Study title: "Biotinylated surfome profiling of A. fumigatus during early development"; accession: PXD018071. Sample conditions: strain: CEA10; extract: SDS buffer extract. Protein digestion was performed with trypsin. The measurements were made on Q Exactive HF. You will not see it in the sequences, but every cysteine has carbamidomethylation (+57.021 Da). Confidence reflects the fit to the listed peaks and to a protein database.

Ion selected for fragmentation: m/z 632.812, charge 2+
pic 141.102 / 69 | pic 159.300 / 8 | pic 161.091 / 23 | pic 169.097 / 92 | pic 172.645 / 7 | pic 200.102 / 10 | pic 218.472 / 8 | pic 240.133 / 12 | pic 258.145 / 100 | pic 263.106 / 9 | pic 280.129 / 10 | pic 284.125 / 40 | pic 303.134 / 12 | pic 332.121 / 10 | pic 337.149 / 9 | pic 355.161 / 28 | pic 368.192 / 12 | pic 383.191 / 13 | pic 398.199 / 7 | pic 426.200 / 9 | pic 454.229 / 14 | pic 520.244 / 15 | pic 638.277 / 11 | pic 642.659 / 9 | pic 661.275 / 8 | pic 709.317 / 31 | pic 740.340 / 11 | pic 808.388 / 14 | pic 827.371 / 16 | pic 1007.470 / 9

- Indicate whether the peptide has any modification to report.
  No, there is none to report.

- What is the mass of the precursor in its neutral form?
  M = (m/z − 1.00728) × 2 = 1263.609 Da.

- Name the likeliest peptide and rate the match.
  APADAPADVAQPAA (confidence 99%)

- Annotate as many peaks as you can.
  141.10 (a2+), 161.09 (y2+), 169.10 (b2+), 200.10 (internal-AQ), 240.13 (b3+), 258.15 (y3+), 284.13 (internal-PAD), 337.15 (b4-H2O+), 355.16 (b4+), 368.19 (y4-H2O+), 383.19 (internal-PADV), 426.20 (b5+), 454.23 (internal-PADVA), 709.32 (b8+), 808.39 (b9+), 1007.47 (b11+)